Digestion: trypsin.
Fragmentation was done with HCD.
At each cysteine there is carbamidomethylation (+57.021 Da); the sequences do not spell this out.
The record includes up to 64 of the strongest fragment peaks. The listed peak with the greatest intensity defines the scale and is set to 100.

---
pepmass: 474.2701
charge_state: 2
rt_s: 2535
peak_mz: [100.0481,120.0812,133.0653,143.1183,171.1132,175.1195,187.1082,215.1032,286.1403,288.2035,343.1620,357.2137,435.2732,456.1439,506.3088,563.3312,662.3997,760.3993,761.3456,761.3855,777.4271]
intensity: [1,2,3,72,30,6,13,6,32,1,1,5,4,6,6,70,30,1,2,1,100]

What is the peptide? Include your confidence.
AVDVGAFLR
Estimated probability: 99%

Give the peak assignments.
777.43 y7, 143.12 a2, 563.33 y5, 286.14 b3, 171.11 b2, 662.40 y6, 187.11 internal VD-28, 506.31 y4, 175.12 y1, 215.10 internal VD, 435.27 y3, 120.08 immonium F, 760.40 y7-17, 343.16 internal DVGA, 288.20 y2